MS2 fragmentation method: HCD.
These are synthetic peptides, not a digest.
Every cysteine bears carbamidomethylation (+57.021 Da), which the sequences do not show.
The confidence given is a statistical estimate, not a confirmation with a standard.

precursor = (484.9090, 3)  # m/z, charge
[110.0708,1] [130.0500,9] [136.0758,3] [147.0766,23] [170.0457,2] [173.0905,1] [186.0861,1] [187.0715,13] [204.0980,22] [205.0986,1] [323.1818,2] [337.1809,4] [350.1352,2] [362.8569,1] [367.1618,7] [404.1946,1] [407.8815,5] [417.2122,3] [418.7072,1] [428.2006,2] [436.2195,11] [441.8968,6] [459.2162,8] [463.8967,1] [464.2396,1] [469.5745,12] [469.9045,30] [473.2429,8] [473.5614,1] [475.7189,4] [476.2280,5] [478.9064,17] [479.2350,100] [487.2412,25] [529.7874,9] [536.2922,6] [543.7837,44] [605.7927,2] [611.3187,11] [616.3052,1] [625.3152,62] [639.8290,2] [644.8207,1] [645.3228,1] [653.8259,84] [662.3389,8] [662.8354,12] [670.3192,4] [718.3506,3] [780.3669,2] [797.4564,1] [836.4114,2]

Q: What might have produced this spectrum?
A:
1. IERHHYHLYGQ (0.99)

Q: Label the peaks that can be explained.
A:
479.2350  parent-NH3 3+
653.8259  b10 2+
625.3152  b9 2+
543.7837  b8 2+
487.2412  b7 2+
147.0766  y1
204.0980  y2
478.9064  parent-H2O 3+
187.0715  y2-NH3
130.0500  y1-NH3
459.2162  y7 2+
367.1618  y3
536.2922  b4
670.3192  y10 2+
337.1809  b5 2+
136.0758  Y immonium
350.1352  y3-NH3
605.7927  y9 2+
780.3669  y6
836.4114  b6
186.0861  y2-H2O
110.0708  H immonium
645.3228  b10-H2O 2+ isotope
418.7072  b6 2+
644.8207  b10-H2O 2+
616.3052  b9-H2O 2+

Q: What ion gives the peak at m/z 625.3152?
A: m/z 625.3152 = b9 2+; the first 9 residues (IERHHYHLY), charge 2+.